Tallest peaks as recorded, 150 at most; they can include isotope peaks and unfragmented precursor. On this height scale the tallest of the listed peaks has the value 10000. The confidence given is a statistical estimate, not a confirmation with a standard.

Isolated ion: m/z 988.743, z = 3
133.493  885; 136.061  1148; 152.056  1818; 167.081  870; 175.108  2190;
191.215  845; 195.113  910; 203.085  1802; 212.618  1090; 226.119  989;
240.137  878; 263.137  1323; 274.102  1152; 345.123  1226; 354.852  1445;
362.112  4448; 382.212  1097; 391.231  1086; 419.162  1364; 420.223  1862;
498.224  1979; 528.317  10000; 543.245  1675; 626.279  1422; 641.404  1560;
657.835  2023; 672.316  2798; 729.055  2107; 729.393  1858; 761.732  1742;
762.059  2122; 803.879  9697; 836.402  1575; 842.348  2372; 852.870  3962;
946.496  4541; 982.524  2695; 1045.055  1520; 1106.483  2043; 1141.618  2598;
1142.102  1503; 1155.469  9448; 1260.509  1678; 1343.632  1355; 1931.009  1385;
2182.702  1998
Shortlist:
  MAESPC[Carbamidomethyl]SPSGQQPPS[Phospho]PPS[Phospho]PDELPANVK	high, 90%
Monoisotopic mass: 2963.2120 Da
Source protein: Protein scribble homolog (SCRIB, Q14160)
Residues: 1292-1318
Organism: Homo sapiens
Observed mass: 2963.207 Da
Fragment annotation: b_2 at 203.085, internal SPC[Carbamidomethyl] at 345.123, internal PPS[Phospho] at 362.112, internal PANV at 382.212, b_4 at 419.162, y_5 at 528.317, y_6 at 641.404, y_12++ at 672.316, y_15-H3PO4++ at 803.879, y_15++ at 852.870, y_9 at 982.524, b_12 at 1260.509, y_12 at 1343.632

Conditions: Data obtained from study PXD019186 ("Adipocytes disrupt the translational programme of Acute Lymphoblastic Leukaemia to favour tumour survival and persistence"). Species sampled: Homo sapiens. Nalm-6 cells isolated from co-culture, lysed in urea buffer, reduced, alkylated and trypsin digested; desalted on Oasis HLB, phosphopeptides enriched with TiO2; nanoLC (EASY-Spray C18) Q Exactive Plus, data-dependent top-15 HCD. Experimental condition: strain: Nalm-6; material: leukaemia cells isolated from co-culture; health: acute lymphoblastic leukaemia; medium: RPMI 1640 with 10% FBS; extract: phosphopeptides (TiO2 enrichment). Protein cleavage by trypsin.